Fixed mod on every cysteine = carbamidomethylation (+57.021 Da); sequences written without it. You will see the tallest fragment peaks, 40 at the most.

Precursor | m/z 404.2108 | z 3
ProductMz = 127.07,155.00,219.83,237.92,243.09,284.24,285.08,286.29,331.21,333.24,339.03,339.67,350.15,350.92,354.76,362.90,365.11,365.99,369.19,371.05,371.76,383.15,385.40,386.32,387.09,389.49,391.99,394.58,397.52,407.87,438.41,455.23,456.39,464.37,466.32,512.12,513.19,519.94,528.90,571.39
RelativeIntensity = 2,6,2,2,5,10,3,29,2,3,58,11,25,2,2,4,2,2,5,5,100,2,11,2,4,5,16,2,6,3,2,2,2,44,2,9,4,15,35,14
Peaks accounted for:
m/z 571.39: y6
m/z 350.15: y8^2 +GA
m/z 407.87: y9^2 +D
m/z 464.37: y10^2 +L
m/z 528.90: y11^2 +E
m/z 385.40: y12^3 +P
m/z 155.00: b2 +GP
m/z 284.24: b3 +E
m/z 512.12: b5 +LD
m/z 519.94: y11-H2O^2
m/z 286.29: y6^2 or y2-NH3
Possible sequences:
* GPELDGAPGGGKR (confidence 0.99)
PTMs: none; Chemical formula: C50H83N17O18; Monoisotopic mass: 1209.6102 Da; Mass error: +0.3 ppm; Backbone bonds with an ion: 6 of 12; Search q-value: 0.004; Protein: Protein RCC2 (Rcc2, Q8BK67); Protein positions: 54-66

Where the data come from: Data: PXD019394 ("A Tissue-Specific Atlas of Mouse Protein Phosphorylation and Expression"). The sample originates from Mus musculus. The sample: run type: fraction series; material: testis; extract: phosphopeptides, SCX-IMAC enrichment; fraction: 7. The protease here was trypsin. The spectra come from LTQ Orbitrap, and fragmentation was by CID. Fragment masses are of low resolution, good to about 0.5 m/z.